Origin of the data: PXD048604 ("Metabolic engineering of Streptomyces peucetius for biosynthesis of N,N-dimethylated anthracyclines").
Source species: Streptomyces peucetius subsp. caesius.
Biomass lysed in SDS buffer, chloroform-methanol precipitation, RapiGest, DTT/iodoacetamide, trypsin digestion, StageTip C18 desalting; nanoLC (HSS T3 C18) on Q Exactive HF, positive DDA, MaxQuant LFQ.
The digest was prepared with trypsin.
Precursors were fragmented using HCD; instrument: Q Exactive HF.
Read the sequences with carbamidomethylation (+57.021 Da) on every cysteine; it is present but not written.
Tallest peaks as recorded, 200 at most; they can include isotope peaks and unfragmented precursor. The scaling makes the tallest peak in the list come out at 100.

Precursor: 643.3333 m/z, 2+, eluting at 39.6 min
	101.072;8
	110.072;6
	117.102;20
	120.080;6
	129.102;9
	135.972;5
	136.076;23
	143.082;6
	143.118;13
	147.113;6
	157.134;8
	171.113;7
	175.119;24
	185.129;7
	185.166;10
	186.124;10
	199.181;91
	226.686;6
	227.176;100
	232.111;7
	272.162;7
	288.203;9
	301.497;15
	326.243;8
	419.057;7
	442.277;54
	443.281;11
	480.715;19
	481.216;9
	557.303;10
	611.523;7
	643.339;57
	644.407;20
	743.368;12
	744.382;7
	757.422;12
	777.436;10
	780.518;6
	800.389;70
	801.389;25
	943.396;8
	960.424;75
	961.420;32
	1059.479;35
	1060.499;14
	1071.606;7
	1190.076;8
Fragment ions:
y1	175.119
a2	199.181
b2	227.176
y2	288.203
b3	326.243
y4	442.277
y4 13C	443.281
y9 2+	480.715
y9 2+ 13C	481.216
y5	557.303
y7	743.368
y8	800.389
y8 13C	801.389
y9-NH3	943.396
y9	960.424
y9 13C	961.420
y10	1059.479
Matches: {"LLVCGGEDGPLR": 0.99}
Modifications: only the fixed ones
Elemental formula: C54H92N16O18S
Monoisotopic mass: 1284.6496 Da
Error: +1.9 ppm
Explained intensity: 64%
Bonds covered: 8 of 11
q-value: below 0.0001
Protein: Helix-turn-helix domain-containing protein (OGH68_12710, A0ABY6I5Z3)
Protein positions: 57-68
Protein's organism: Streptomyces peucetius
Measured neutral mass: 1284.652 Da